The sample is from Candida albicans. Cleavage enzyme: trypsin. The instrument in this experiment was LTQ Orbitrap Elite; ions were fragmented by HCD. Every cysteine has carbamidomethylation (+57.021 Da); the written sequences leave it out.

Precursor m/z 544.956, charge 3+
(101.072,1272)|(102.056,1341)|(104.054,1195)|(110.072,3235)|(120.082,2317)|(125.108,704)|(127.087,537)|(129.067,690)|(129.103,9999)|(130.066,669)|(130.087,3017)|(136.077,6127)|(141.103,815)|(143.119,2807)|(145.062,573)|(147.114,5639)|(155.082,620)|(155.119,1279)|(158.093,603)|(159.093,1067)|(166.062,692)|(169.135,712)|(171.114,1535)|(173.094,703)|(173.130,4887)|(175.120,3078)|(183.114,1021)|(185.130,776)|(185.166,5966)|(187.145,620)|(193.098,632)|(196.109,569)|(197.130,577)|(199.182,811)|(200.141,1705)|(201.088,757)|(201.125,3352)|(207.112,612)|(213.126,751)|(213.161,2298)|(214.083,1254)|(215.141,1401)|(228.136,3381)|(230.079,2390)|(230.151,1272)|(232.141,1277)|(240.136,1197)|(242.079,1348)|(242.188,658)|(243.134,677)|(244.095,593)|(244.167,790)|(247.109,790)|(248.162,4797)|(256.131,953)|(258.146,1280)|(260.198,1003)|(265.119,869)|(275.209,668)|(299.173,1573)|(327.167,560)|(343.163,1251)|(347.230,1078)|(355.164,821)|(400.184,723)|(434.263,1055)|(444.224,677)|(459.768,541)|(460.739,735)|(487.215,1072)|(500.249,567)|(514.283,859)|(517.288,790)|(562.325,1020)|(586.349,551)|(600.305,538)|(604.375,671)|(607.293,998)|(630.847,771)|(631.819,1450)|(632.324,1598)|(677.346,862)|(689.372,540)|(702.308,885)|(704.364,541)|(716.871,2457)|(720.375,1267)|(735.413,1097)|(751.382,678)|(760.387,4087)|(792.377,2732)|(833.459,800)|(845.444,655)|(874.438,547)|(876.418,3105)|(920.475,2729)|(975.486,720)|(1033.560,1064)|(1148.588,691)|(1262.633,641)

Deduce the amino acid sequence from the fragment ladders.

Precursor m/z 544.956 at 3+ works out to 1631.846 Da neutral mass.

With water plus a proton (19.018) as the starting point, the y ladder from the C-terminus reads:
y1 147.114: +128.096 = K
y2 248.162: +101.048 = T
y3 347.230: +99.068 = V
y4 434.263: +87.033 = S
y5 562.325: +128.062 = Q
y6 677.346: +115.021 = D
y7 792.377: +115.031 = D
y8 920.475: +128.098 = K
y9 1033.560: +113.085 = L/I
y10 1148.588: +115.028 = D
y11 1262.633: +114.045 = N
Last y -> MH+ (whole peptide): 370.22 = an open gap

b series, read from the N-terminus, beginning at a proton (1.007):
b2 201.125: +200.118 = perhaps L/I + S, or T + V (order unknown)
b3 258.146: +57.021 = G
b(n) 600.305: +342.159 = an open gap

Joining the ladders at b 258.146 and y 1262.633: 113.08 = L/I

Putting the steps together: (200.118 Da)GLNDLKDDQSVTK. This is not a full sequence. Any L could be I.

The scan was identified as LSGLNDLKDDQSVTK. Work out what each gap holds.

200.118 Da is LS, whose residues add up to 200.116.
The peptide's calculated mass is 1631.837 Da.

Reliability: 0.99
Marked peaks: 101.072 immonium Q, 129.103 y1-H2O, 130.087 y1-NH3, 147.114 y1, 173.130 a2, 183.114 b2-H2O, 201.125 b2, 230.151 a3, 240.136 b3-H2O, 248.162 y2, 258.146 b3, 343.163 LND internal, 347.230 y3, 400.184 GLND internal, 434.263 y4, 460.739 y8++, 487.215 KDDQ internal, 517.288 y9++, 562.325 y5, 600.305 b6, 631.819 y11++, 632.324 y11++ isotope, 677.346 y6, 716.871 y13++, 751.382 y14-H2O++, 760.387 y14++, 792.377 y7, 920.475 y8, 1033.560 y9, 1148.588 y10, 1262.633 y11